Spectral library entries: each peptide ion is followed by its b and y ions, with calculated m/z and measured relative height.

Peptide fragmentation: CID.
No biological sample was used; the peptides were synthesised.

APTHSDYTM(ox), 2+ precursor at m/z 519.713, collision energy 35
mz:873.374 ab:100 b8
mz:772.326 ab:60 b7
mz:166.053 ab:45 y1
mz:267.101 ab:45 y2
mz:430.164 ab:15 y3
mz:609.263 ab:15 b6
mz:484.195 ab:13 y8^2
mz:407.204 ab:11 b4
mz:632.223 ab:8 y5
mz:437.190 ab:6 b8^2
mz:494.236 ab:6 b5
mz:870.330 ab:5 y7
mz:545.191 ab:3 y4
mz:769.282 ab:2 y6

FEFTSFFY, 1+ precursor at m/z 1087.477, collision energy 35
mz:906.403 ab:100 b7
mz:759.335 ab:38 b6
mz:811.366 ab:22 y6
mz:664.298 ab:20 y5
mz:940.409 ab:17 y7
mz:525.234 ab:10 b4
mz:612.266 ab:8 b5
mz:424.187 ab:5 b3
mz:476.218 ab:2 y3

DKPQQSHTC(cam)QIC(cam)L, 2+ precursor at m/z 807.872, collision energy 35
mz:742.324 ab:100 b12^2
mz:750.358 ab:70 y12^2
mz:686.311 ab:65 y11^2
mz:662.309 ab:45 b11^2
mz:605.767 ab:35 b10^2
mz:1323.611 ab:35 b11
mz:693.306 ab:30 y5
mz:292.133 ab:15 y2
mz:684.331 ab:15 b6
mz:1018.444 ab:15 y8
mz:1371.614 ab:15 y11
mz:405.217 ab:10 y3
mz:466.210 ab:10 y7^2
mz:597.299 ab:10 b5
mz:821.390 ab:10 b7
mz:922.438 ab:10 b8
mz:931.412 ab:10 y7
mz:1210.527 ab:10 b10
mz:573.755 ab:5 y9^2
mz:637.784 ab:5 y10^2
mz:794.354 ab:5 y6
mz:1082.468 ab:5 b9
mz:1146.503 ab:5 y9

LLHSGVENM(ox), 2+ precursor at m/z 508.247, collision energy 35
mz:736.399 ab:100 b7
mz:607.356 ab:93 b6
mz:850.442 ab:77 b8
mz:280.096 ab:61 y2
mz:409.139 ab:34 y3
mz:166.053 ab:32 y1
mz:364.234 ab:32 b3
mz:652.261 ab:25 y6
mz:789.320 ab:16 y7
mz:451.266 ab:9 b4
mz:565.229 ab:7 y5
mz:227.175 ab:5 b2
mz:395.163 ab:2 y7^2
mz:425.725 ab:2 b8^2

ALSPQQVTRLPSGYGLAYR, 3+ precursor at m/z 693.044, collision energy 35
mz:947.003 ab:100 y17^2
mz:903.487 ab:80 y16^2
mz:983.495 ab:51 y9
mz:625.330 ab:44 b6
mz:492.251 ab:36 y9^2
mz:547.819 ab:36 b10^2
mz:677.367 ab:31 y12^2
mz:491.277 ab:23 b9^2
mz:790.931 ab:23 y14^2
mz:596.346 ab:21 b11^2
mz:548.793 ab:18 y10^2
mz:726.902 ab:15 y13^2
mz:579.325 ab:10 y5
mz:749.904 ab:10 b14^2
mz:886.442 ab:10 y8
mz:1094.632 ab:10 b10
mz:668.373 ab:8 b13^2
mz:742.388 ab:8 y6
mz:854.960 ab:8 y15^2
mz:272.160 ab:5 b3
mz:409.219 ab:5 y3
mz:639.862 ab:5 b12^2
mz:724.399 ab:5 b7
mz:799.410 ab:5 y7
mz:834.957 ab:5 b16^2
mz:1096.579 ab:5 y10
mz:522.303 ab:3 y4
mz:778.415 ab:3 b15^2
mz:825.446 ab:3 b8
mz:981.548 ab:3 b9

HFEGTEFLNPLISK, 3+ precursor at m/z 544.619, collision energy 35
mz:671.409 ab:100 y6
mz:481.224 ab:85 b8^2
mz:557.366 ab:66 y5
mz:701.289 ab:62 b6
mz:848.357 ab:62 b7
mz:699.856 ab:61 b12^2
mz:424.682 ab:39 b7^2
mz:466.284 ab:35 y8^2
mz:784.493 ab:23 y7
mz:643.314 ab:22 b11^2
mz:234.145 ab:16 y2
mz:392.750 ab:15 y7^2
mz:336.208 ab:11 y6^2
mz:347.229 ab:11 y3
mz:530.805 ab:10 y9^2
mz:931.561 ab:10 y8
mz:572.246 ab:9 b5
mz:279.186 ab:8 y5^2
mz:743.372 ab:8 b13^2
mz:961.441 ab:8 b8
mz:538.246 ab:6 b9^2
mz:351.148 ab:4 b6^2
mz:460.313 ab:4 y4
mz:471.199 ab:4 b4
mz:586.772 ab:4 b10^2
mz:1075.484 ab:4 b9
mz:414.177 ab:3 b3
mz:285.135 ab:2 b2
mz:674.361 ab:2 y12^2

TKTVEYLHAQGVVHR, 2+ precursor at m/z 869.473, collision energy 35
mz:903.491 ab:100 y8
mz:766.432 ab:68 y7
mz:754.902 ab:51 y13^2
mz:1179.638 ab:48 y10
mz:1016.575 ab:42 y9
mz:972.515 ab:37 b8
mz:695.395 ab:31 y6
mz:567.336 ab:26 y5
mz:835.456 ab:26 b7
mz:1308.681 ab:25 y11
mz:1043.552 ab:24 b9
mz:1171.611 ab:24 b10
mz:1563.828 ab:17 b14
mz:704.378 ab:16 y12^2
mz:1327.700 ab:16 b12
mz:1426.769 ab:12 b13
mz:411.246 ab:11 y3
mz:722.372 ab:8 b6
mz:818.950 ab:7 y14^2
mz:1407.749 ab:7 y12
mz:559.309 ab:6 b5
mz:654.844 ab:6 y11^2
mz:1508.797 ab:6 y13
mz:312.178 ab:5 y2
mz:590.323 ab:4 y10^2
mz:1228.632 ab:4 b11
mz:510.315 ab:3 y4
mz:782.418 ab:3 b14^2
mz:430.266 ab:2 b4
mz:452.249 ab:2 y8^2
mz:713.888 ab:2 b13^2

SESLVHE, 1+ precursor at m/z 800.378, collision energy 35
mz:653.325 ab:100 b6
mz:285.119 ab:81 y2
mz:584.304 ab:36 y5
mz:384.188 ab:22 y3
mz:516.266 ab:11 b5
mz:497.272 ab:5 y4
mz:417.198 ab:4 b4
mz:304.114 ab:3 b3